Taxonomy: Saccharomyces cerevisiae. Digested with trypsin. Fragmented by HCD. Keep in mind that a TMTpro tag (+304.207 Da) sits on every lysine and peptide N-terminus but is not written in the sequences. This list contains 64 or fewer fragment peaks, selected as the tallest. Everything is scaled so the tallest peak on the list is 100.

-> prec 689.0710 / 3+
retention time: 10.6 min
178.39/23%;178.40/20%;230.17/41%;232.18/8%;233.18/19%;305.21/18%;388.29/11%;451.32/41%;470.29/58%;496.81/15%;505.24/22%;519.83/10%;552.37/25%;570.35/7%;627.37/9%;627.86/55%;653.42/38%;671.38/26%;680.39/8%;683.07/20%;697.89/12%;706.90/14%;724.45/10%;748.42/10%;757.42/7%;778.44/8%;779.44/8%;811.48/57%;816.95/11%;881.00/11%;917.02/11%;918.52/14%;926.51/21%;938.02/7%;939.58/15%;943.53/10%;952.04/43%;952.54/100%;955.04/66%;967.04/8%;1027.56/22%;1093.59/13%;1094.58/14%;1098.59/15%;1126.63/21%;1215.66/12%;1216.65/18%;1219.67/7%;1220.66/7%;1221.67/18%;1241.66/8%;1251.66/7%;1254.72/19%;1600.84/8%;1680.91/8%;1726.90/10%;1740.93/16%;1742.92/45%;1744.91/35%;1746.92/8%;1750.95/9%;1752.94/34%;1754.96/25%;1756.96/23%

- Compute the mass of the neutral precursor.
  Neutral mass = 3 × (m/z − 1.00728) = 2064.191 Da.

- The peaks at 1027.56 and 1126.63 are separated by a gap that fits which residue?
  Observed difference: 99.07. Matching residue: valine (V). Residue mass: 99.07.

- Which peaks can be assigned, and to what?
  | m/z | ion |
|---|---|
| 470.29 | b3++ |
| 811.48 | y5 |
| 627.86 | b6++ |
| 451.32 | y1 |
| 653.42 | y3 |
| 671.38 | b7++ |
| 552.37 | y2 |
| 1027.56 | y7 |
| 926.51 | y6 |
| 1126.63 | y8 |
| 683.07 | p-H2O+++ |
| 1254.72 | b6 |
| 305.21 | cleaved tag |
| 939.58 | b3 |
| 706.90 | b8++ |
| 697.89 | b8-H2O++ |
| 519.83 | b4++ |
| 748.42 | b9-H2O++ |
| 724.45 | y4 |
| 1241.66 | y9 |
| 570.35 | b5++ |
| 757.42 | b9++ |

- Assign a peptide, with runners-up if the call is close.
  1. SKDVTDSATTK [99%]

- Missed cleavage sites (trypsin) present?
  The sequence shows 1: after K2.

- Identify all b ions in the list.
  b3, b4, b5, b6, b7, b8 and b9.